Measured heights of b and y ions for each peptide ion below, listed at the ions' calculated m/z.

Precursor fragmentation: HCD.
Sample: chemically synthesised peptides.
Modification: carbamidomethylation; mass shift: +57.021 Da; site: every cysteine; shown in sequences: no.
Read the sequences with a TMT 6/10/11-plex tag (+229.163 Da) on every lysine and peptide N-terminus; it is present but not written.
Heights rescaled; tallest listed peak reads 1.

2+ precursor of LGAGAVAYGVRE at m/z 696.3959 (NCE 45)
148.060=0.02 <y1>
304.162=0.13 <y2>
343.254=0.49 <b1>
400.276=0.32 <b2>
403.230=0.05 <y3>
460.251=0.14 <y4>
461.243=0.03 <y9 2+>
471.313=0.20 <b3>
528.334=0.50 <b4>
599.371=1.00 <b5>
623.315=0.06 <y5>
694.352=0.07 <y6>
698.440=0.52 <b6>
769.477=0.35 <b7>
793.420=0.04 <y7>
864.457=0.03 <y8>
921.479=0.11 <y9>
932.540=0.06 <b8>
989.562=0.05 <b9>
992.516=0.02 <y10>
1049.537=0.12 <y11>

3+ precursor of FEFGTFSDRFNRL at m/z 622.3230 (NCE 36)
132.102=0.06 <y1>
288.203=0.08 <y2>
353.211=1.00 <y5 2+>
377.239=0.25 <b1>
402.246=0.13 <y3>
506.281=0.85 <b2>
549.314=0.35 <y4>
653.350=0.26 <b3>
658.827=0.08 <b9 2+>
680.344=0.17 <y11 2+>
705.415=0.11 <y5>
710.371=0.59 <b4>
744.865=0.13 <y12 2+>
789.383=0.30 <b11 2+>
811.419=0.62 <b5>
1160.546=0.18 <b8>

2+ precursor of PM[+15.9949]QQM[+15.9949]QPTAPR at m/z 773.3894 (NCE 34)
175.119=0.40 <y1>
272.172=1.00 <y2>
343.209=0.54 <y3>
474.258=0.19 <b2>
541.309=0.99 <y5>
602.317=0.22 <b3>
669.368=0.36 <y6>
730.376=0.31 <b4>
816.403=0.16 <y7>
944.462=0.10 <y8>
1005.469=0.41 <b6>
1072.520=0.10 <y9>
1274.607=0.17 <b9>

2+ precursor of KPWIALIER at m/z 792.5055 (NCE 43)
175.119=0.98 <y1>
304.162=0.12 <y2>
417.246=0.08 <y3>
492.326=0.62 <b4 2+>
527.844=1.00 <b5 2+>
530.330=0.09 <y4>
584.386=0.31 <b6 2+>
587.428=0.78 <b1>
601.367=0.13 <y5>
640.928=0.05 <b7 2+>
705.450=0.03 <b8 2+>
714.451=0.12 <y6>
870.560=0.13 <b3>
983.644=0.09 <b4>
997.583=0.58 <y8>
1054.681=0.13 <b5>
1167.765=0.04 <b6>

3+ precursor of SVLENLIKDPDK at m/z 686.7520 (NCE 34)
317.202=0.07 <b1>
376.276=0.32 <y1>
416.271=0.07 <b2>
491.303=0.02 <y2>
529.355=0.05 <b3>
530.824=0.07 <y5 2+>
587.366=0.08 <y6 2+>
588.355=0.71 <y3>
643.908=0.03 <y7 2+>
658.397=0.08 <b4>
678.437=0.18 <b8 2+>
700.929=0.06 <y8 2+>
703.382=0.08 <y4>
735.950=1.00 <b9 2+>
765.451=0.03 <y9 2+>
772.440=0.07 <b5>
821.993=0.04 <y10 2+>
841.990=0.14 <b11 2+>
871.527=0.03 <y11 2+>
885.524=0.06 <b6>
998.608=0.03 <b7>
1060.640=0.03 <y5>

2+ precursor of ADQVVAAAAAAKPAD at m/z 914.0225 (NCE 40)
205.082=0.01 <y2>
301.207=0.21 <b1>
302.135=0.09 <y3>
416.234=1.00 <b2>
544.293=0.86 <b3>
643.361=0.65 <b4>
659.393=0.20 <y4>
730.430=0.09 <y5>
742.430=0.45 <b5>
763.459=0.16 <b12 2+>
801.467=0.07 <y6>
813.467=0.40 <b6>
847.504=0.01 <b14 2+>
872.504=0.06 <y7>
884.504=0.28 <b7>
943.541=0.05 <y8>
955.541=0.22 <b8>
1014.578=0.04 <y9>
1026.578=0.15 <b9>
1085.615=0.05 <y10>
1097.615=0.11 <b10>
1168.652=0.06 <b11>
1184.684=0.02 <y11>

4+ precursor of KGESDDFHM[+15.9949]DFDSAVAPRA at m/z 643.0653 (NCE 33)
246.156=0.04 <y2>
294.218=0.03 <b1 2+>
343.209=0.06 <y3>
414.246=0.15 <y4>
458.907=0.19 <b8 3+>
488.279=0.11 <b5 2+>
507.918=0.18 <b9 3+>
513.314=0.20 <y5>
545.793=1.00 <b6 2+>
584.352=0.16 <y6>
619.327=0.72 <b7 2+>
633.626=0.17 <b12 3+>
662.637=0.06 <b13 3+>
666.804=0.06 <y12 2+>
671.383=0.37 <y7>
686.316=0.03 <b14 3+>
687.856=0.22 <b8 2+>
740.338=0.08 <y13 2+>
786.410=0.26 <y8>
933.479=0.16 <y9>
1048.506=0.15 <y10>
1195.541=0.03 <y11>

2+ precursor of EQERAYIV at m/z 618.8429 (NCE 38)
118.086=0.11 <y1>
231.170=0.37 <y2>
359.213=0.48 <b1>
386.711=0.99 <b4 2+>
422.230=0.28 <b5 2+>
487.271=0.33 <b2>
503.761=1.00 <b6 2+>
560.303=0.54 <b7 2+>
616.314=0.40 <b3>
621.372=0.29 <y5>
750.414=0.06 <y6>
878.473=0.33 <y7>
1006.516=0.10 <b6>

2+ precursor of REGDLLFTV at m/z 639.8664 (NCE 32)
118.086=0.04 <y1>
219.134=0.52 <y2>
344.185=0.69 <b4 2+>
366.202=0.07 <y3>
386.271=0.03 <b1>
400.727=0.21 <b5 2+>
457.269=0.63 <b6 2+>
479.286=0.01 <y4>
515.314=0.02 <b2>
530.803=1.00 <b7 2+>
581.327=0.61 <b8 2+>
592.370=0.02 <y5>
687.362=0.21 <b4>
800.446=0.12 <b5>
913.530=0.29 <b6>
1060.599=0.19 <b7>
1161.646=0.01 <b8>

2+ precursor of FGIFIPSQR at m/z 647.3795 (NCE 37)
175.119=0.51 <y1>
303.178=0.07 <y2>
377.239=0.26 <b1>
390.210=0.04 <y3>
434.260=0.33 <b2>
487.262=0.43 <y4>
547.344=0.59 <b3>
600.346=0.11 <y5>
694.413=1.00 <b4>
747.415=0.22 <y6>
807.497=0.52 <b5>
860.499=0.07 <y7>
917.520=0.34 <y8>
991.581=0.04 <b7>

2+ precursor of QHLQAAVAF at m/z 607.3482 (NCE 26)
166.086=0.02 <y1>
237.123=0.03 <y2>
368.719=0.09 <b4 2+>
404.237=0.33 <b5 2+>
439.756=1.00 <b6 2+>
489.290=0.47 <b7 2+>
495.288=0.03 <b2>
524.809=0.21 <b8 2+>
608.372=0.04 <b3>
736.430=0.04 <b4>
807.467=0.03 <b5>
878.505=0.08 <b6>
977.573=0.04 <b7>

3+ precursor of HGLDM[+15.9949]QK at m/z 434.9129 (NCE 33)
184.118=0.06 <b1 2+>
212.629=0.09 <b2 2+>
252.671=0.03 <y2 2+>
269.171=0.06 <b3 2+>
326.189=0.10 <y3 2+>
326.684=1.00 <b4 2+>
367.229=0.16 <b1>
376.276=0.79 <y1>
383.702=0.04 <y4 2+>
400.202=0.18 <b5 2+>
424.251=0.43 <b2>
464.231=0.03 <b6 2+>
504.334=0.60 <y2>
537.335=0.34 <b3>
651.370=0.09 <y3>
652.362=0.41 <b4>
766.397=0.04 <y4>
799.397=0.03 <b5>

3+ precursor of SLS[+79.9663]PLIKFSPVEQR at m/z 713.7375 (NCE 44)
175.119=0.69 <y1>
266.148=0.03 <y4 2+>
303.178=1.00 <y2>
317.202=0.87 <b1>
430.286=0.43 <b2>
432.220=0.11 <y3>
531.289=0.03 <y4>
610.353=0.15 <y8 2+>
628.341=0.33 <y5>
666.896=0.13 <y9 2+>
715.373=0.29 <y6>
771.964=0.25 <y11 2+>
862.442=0.30 <y7>
1219.700=0.10 <y8>

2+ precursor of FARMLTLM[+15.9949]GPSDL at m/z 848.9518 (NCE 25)
431.214=0.08 <y4>
488.235=0.17 <y5>
605.338=0.08 <b8 2+>
725.891=0.08 <b11 2+>
783.404=1.00 <b12 2+>